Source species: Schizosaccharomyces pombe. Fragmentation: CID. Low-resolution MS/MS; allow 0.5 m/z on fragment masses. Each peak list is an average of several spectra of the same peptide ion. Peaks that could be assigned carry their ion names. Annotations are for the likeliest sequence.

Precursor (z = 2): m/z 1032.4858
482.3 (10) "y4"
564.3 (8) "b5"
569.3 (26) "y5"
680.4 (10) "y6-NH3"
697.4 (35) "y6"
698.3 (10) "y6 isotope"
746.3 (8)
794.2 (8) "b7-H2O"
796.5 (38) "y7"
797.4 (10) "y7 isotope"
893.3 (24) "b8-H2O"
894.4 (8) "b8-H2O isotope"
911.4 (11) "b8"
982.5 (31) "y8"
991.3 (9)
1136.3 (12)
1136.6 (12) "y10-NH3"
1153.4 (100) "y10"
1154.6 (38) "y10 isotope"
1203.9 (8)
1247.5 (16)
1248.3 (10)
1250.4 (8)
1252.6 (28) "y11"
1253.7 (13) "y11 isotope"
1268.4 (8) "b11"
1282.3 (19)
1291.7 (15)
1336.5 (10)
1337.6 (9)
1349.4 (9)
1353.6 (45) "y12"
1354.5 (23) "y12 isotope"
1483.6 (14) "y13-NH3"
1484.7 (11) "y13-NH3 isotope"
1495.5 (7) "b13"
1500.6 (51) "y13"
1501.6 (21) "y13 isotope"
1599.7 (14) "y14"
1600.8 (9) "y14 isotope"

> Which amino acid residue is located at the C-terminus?
Arginine, written R.

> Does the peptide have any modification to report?
The answer is no.

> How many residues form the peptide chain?
18 amino acid residues.

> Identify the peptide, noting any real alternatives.
MEGFVFTVNGWVQSYGSR (prob. 0.99)

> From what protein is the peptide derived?
Probable 5-methyltetrahydropteroyltriglutamate--homocysteine methyltransferase (met26, Q9UT19), residues 509 to 526.

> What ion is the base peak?
The peak at m/z 1153.4 is assigned to y10, which represents the last 10 residues (NGWVQSYGSR), charge 1+.

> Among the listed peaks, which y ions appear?
y4, y5, y6, y7, y8, y10, y11, y12, y13 and y14.

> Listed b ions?
b5, b8, b11 and b13.